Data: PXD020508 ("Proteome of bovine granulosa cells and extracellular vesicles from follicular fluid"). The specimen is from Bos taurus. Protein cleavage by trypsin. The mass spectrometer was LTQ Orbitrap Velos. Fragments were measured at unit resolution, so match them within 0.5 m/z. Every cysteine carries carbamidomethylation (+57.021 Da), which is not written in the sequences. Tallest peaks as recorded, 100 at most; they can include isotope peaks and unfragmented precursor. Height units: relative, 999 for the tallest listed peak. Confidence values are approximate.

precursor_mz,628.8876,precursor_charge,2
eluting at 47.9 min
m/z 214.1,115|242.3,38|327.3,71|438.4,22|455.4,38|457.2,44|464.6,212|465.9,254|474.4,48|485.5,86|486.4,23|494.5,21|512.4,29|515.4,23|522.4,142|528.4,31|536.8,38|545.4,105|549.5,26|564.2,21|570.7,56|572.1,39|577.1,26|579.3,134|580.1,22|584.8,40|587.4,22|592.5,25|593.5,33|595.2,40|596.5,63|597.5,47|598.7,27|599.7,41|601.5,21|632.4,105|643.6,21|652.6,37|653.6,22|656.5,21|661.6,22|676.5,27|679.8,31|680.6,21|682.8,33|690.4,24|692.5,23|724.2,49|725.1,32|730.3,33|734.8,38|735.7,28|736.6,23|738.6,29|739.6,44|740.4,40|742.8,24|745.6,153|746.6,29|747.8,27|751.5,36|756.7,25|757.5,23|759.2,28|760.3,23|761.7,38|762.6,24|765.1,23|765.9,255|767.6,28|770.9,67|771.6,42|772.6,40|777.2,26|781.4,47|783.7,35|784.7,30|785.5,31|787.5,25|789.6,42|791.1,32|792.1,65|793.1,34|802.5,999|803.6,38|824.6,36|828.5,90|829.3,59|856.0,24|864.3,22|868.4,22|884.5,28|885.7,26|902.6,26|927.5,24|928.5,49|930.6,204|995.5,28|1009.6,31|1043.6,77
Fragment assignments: y_7 (802.5) | y_8(2+) (465.9) | y_8 (930.6) | b_3 (327.3) | y_7+i (803.6) | b_4 (455.4)
Ranked matches:
1. KVVQETGIKVR, probability 90%
Modified residues: none | Elemental formula: C55H101N17O16 | Calculated monoisotopic mass: 1255.7612 Da | Explained intensity: 28% | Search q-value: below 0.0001 | Protein: Integrator complex subunit 6 (INTS6, E1BF57) | Measured neutral mass: 1255.761 Da | Order not fixed by the main ion series: K1-V3, E5-R11